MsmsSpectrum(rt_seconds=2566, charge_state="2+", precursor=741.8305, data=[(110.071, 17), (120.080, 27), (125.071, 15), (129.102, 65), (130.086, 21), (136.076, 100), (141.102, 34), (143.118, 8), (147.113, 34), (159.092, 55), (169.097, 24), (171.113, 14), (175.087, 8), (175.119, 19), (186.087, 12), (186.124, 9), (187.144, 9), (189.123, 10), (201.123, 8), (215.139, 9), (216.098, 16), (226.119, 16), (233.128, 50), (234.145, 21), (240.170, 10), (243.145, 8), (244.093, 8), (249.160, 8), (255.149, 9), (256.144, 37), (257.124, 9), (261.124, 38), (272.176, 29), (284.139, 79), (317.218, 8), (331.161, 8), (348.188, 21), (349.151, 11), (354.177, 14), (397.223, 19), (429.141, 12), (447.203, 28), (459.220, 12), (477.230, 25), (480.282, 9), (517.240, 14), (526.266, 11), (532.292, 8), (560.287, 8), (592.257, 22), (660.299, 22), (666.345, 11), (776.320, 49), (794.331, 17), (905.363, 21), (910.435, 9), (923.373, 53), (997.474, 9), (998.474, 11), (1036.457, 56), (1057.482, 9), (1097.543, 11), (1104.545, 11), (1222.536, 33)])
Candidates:
1. YPWIEW(ox)DENSK (0.90)
Monoisotopic mass: 1481.6463 Da | Share of listed intensity explained: 68% | Cleavages seen: 10 of 10 | Source protein: Small ribosomal subunit protein uS4 (rpsD, A0A0H5BM77) | Location: 163-173 | Species: Prevotella intermedia | Precursor neutral mass: 1481.646 Da
Ion assignments: y_1-H2O at 129.102, y_1-NH3 at 130.086, Y immonium at 136.076, y_1 at 147.113, W immonium at 159.092, int EN-CO at 216.098, a_2 at 233.128, y_2 at 234.145, int EN at 244.093, int PW-CO at 256.144, b_2 at 261.124, int PW at 284.139, y_3-NH3 at 331.161, y_3 at 348.188, int PWI at 397.223, b_3 at 447.203, y_4-H2O at 459.220, y_4 at 477.230, int PWIE at 526.266, a_4 at 532.292, b_4 at 560.287, y_5 at 592.257, y_10^2+ at 660.299, y_6-H2O at 776.320, y_6 at 794.331, y_7-H2O at 905.363, y_7 at 923.373, y_8 at 1036.457, y_9 at 1222.536

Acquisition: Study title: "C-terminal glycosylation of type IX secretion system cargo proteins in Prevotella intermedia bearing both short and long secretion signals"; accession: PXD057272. Taxon: Prevotella intermedia ATCC 25611 = DSM 20706. Proteolysis: trypsin. Instrument: Orbitrap Fusion Lumos.